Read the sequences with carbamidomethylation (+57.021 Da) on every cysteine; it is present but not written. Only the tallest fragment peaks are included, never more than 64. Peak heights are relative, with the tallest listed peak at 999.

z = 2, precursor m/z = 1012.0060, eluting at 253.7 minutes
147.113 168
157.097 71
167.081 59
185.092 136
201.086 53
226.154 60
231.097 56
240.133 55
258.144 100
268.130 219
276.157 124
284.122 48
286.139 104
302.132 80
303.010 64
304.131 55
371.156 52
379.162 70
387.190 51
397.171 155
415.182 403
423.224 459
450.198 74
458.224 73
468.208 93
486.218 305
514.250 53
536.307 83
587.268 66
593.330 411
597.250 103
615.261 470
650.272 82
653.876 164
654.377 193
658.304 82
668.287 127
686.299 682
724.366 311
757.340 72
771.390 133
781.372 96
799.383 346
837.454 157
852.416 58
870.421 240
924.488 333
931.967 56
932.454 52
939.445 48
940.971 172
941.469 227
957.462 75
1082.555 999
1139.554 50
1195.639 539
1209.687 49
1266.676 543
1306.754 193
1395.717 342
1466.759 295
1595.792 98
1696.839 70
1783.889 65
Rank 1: [Carbamyl]-VPSTEAEALASSLMGLFEK 99%
Calculated monoisotopic mass: 2021.9980 Da; Matched intensity: 67%; Residues the ladder does not order: A10-S11
Peak identities:
147.113 168 y1
157.097 71 PS-CO internal
167.081 59 PS-H2O internal
185.092 136 PS internal
201.086 53 EA internal
226.154 60 ?
231.097 56 TE internal
240.133 55 b2
258.144 100 y2-H2O
268.130 219 PST-H2O internal
276.157 124 y2
284.122 48 ?
286.139 104 PST internal
302.132 80 ?
303.010 64 ?
304.131 55 ?
371.156 52 ?
379.162 70 ?
387.190 51 ?
397.171 155 ?
415.182 403 PSTE internal
423.224 459 y3
450.198 74 ?
458.224 73 ?
468.208 93 ?
486.218 305 PSTEA internal
514.250 53 ?
536.307 83 y4
587.268 66 ?
593.330 411 y5
597.250 103 ?
615.261 470 PSTEAE internal
650.272 82 ?
653.876 164 ?
654.377 193 ?
658.304 82 ?
668.287 127 ?
686.299 682 ?
724.366 311 y6
757.340 72 b7
771.390 133 ?
781.372 96 ?
799.383 346 ?
837.454 157 y7
852.416 58 ?
870.421 240 ?
924.488 333 y8
931.967 56 y18-H2O²⁺
932.454 52 y18-NH3²⁺
939.445 48 ?
940.971 172 y18²⁺
941.469 227 b9
957.462 75 ?
1082.555 999 y10
1139.554 50 ?
1195.639 539 y11
1209.687 49 ?
1266.676 543 y12
1306.754 193 ?
1395.717 342 y13
1466.759 295 y14
1595.792 98 y15
1696.839 70 y16
1783.889 65 y17

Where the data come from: Taxonomy: Homo sapiens. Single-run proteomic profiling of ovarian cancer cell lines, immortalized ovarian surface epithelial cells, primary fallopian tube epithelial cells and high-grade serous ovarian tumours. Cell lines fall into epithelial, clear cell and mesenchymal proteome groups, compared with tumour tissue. The sample: material: high-grade serous ovarian tumour tissue; clinical group: high-grade serous ovarian cancer. The proteins had been digested by trypsin. Peptides were fragmented with HCD.